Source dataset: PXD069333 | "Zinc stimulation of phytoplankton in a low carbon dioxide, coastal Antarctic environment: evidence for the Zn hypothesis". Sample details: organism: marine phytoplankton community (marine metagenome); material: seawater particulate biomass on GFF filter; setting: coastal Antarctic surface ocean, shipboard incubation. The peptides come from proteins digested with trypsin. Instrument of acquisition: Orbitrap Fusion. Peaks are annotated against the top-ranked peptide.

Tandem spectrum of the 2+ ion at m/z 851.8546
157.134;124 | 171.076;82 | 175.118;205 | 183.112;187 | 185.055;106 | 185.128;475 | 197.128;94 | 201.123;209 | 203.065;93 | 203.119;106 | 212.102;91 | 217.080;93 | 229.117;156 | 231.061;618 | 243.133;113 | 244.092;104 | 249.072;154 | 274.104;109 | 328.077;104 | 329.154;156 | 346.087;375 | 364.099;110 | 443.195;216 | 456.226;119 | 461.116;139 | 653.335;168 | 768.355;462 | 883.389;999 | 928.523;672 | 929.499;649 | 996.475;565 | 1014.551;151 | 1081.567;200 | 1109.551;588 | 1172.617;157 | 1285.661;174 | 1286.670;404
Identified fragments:
249.072	y2 +DD
364.099	y3 +D
329.154	b3 +RGD
443.195	b4 +N
653.335	b6 +PL
768.355	b7 +D
883.389	b8 +D
996.475	b9 +L
1109.551	b10 +L
231.061	y2-18
346.087	y3-18
461.116	y4-18
1081.567	a10
201.123	int LD-28
212.102	int NP
229.117	int LD
Candidate: RGDNPLDDLLDDDDD, probability 99%
PTMs: none
Chemical formula: C67H103N19O33
Intensity explained: 55%
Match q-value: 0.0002
Neutral mass: 1701.695 Da